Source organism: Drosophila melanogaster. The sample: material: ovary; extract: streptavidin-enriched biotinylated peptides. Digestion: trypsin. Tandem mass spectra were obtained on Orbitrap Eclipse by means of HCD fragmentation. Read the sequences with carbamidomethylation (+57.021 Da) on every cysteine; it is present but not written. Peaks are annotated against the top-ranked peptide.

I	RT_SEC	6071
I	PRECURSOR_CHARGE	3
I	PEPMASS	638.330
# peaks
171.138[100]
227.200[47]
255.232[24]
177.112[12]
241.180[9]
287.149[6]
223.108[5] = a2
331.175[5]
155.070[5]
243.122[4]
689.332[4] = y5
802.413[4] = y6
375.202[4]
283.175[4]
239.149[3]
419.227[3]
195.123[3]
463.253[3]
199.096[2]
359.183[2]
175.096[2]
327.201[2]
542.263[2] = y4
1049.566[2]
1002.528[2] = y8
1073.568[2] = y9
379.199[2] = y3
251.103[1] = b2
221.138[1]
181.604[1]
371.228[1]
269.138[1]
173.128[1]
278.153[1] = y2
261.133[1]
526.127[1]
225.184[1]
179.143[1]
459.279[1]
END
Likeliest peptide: SYLEFSLASLIFYTMK
Conf.: probable
Next best: n/a
Theoretical neutral mass: 1911.9692 Da; Cleavages seen: 8 of 15; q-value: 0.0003; Protein: ATP synthase subunit gamma, mitochondrial (ATPsyngamma, O01666); Species: Drosophila melanogaster; Precursor neutral mass: 1911.968 Da; Residues whose order the peaks leave open: S1-Y2, L3-L7, S9-L10, M15-K16